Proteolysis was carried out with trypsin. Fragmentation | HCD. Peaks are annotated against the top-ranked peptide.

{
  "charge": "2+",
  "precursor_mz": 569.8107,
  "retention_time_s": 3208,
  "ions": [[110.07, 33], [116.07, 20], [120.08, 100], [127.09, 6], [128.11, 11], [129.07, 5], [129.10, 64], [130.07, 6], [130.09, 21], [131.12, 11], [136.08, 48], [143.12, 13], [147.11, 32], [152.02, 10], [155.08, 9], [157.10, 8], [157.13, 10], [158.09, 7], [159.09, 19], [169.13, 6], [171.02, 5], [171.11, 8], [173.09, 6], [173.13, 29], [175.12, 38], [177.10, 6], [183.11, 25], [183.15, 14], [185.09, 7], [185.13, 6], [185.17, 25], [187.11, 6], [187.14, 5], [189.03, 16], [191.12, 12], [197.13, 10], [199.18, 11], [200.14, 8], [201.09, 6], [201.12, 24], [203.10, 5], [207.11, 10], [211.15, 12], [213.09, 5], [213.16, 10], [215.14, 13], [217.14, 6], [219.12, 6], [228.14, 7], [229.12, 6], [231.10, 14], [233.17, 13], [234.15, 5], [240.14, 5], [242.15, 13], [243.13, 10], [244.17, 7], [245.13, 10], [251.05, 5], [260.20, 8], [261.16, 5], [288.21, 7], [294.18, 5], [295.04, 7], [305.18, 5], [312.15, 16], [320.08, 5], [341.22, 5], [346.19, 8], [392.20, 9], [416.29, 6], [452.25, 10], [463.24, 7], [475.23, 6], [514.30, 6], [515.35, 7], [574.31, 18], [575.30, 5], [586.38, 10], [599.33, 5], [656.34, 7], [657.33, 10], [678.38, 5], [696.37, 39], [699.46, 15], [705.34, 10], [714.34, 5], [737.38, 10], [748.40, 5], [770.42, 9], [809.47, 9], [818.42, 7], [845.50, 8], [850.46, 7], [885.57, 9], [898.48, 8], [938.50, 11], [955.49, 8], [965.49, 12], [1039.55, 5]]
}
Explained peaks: 147.11 (y1 +K) | 234.15 (y2 +S) | 305.18 (y3 +A) | 452.25 (y4 +F) | 599.33 (y5 +F) | 696.37 (y6 +P) | 809.47 (y7 +L) | 938.50 (y8 +E) | 1039.55 (y9 +T) | 201.12 (b2 +VT) | 129.10 (y1-H2O) | 130.09 (y1-NH3) | 183.11 (b2-H2O) | 312.15 (b3-H2O) | 173.13 (a2) | 392.20 (int(PFF)) | 463.24 (int(PFFA)) | 120.08 (Imm-F)
Shortlist: {"VTELPFFASK": "almost certain, 99%"}
Elemental formula: C55H83N11O15 | Calculated monoisotopic mass: 1137.6070 Da | Error: -0.1 ppm | Explained intensity: 34% | Cleavages seen: 9 of 9 | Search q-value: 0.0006 | Measured neutral mass: 1137.607 Da